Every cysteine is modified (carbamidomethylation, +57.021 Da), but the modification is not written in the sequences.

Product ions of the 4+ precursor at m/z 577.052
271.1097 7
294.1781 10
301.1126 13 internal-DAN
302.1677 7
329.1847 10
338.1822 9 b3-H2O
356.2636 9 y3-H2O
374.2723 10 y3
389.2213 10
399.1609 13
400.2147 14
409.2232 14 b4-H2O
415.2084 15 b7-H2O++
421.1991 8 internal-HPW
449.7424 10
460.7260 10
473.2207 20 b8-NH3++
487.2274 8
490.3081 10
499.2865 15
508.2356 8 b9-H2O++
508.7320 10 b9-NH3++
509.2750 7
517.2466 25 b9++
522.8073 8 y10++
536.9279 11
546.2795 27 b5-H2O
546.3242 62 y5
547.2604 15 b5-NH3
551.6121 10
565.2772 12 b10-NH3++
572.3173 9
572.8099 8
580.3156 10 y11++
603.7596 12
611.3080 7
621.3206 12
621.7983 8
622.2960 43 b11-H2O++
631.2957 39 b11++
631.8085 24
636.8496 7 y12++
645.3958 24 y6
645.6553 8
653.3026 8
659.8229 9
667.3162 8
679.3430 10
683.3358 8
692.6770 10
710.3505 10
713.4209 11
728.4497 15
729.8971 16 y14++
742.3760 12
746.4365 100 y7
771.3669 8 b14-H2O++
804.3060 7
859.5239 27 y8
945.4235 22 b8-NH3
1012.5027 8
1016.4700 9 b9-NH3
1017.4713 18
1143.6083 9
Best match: QLNAHPWDALDANLTVGDKVK [90%]
Matched intensity: 60%
Cleavages seen: 9 of 20
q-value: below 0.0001
Protein match: 30S ribosomal protein S1 (SAMN05444388_11595, A0A1M6TFV7)
Order not shown by the fragments: Q1-W7, D8-A9, A12-N13, G17-D18, K19-K21

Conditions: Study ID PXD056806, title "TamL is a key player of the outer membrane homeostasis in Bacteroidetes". The analysed material came from Flavobacterium johnsoniae. Recorded for this sample: medium: CYE medium. Cleavage enzyme: trypsin. Measurements were performed with timsTOF Pro as the instrument.